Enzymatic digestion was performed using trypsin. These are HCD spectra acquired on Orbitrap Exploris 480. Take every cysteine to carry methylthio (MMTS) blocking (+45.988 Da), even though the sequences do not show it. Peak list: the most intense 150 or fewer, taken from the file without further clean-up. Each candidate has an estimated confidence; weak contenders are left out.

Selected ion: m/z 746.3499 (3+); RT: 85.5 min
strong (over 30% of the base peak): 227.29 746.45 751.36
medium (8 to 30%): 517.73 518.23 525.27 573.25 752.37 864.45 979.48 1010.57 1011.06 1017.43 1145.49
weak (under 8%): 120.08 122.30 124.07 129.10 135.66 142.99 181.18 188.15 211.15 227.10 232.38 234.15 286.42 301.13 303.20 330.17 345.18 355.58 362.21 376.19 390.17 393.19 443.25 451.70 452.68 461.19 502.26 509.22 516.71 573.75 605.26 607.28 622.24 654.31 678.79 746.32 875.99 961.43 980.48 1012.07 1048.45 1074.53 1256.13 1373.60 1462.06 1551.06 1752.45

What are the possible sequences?
LPSAHTCFNQLDLPEYQSK
P(correct): 99%

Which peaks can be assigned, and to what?
y2: 234.15
y3: 362.21
y4: 525.27
y5: 654.31
y6: 751.36
y6(2+): 376.19
y7: 864.45
y8: 979.48
b2: 211.15
b9: 1017.43
b9(2+): 509.22
b10: 1145.49
b10(2+): 573.25
b12: 1373.60
y1-H2O: 129.10
y3-NH3: 345.18
y16-H2O(2+): 961.43
b12-NH3(2+): 678.79
int(PE): 227.10
int(PSAH): 393.19
int(PEYQ): 518.23
int(PEYQS): 605.26
immonium F: 120.08
b10(2+) isotope: 573.75
y6 isotope: 752.37
y8 isotope: 980.48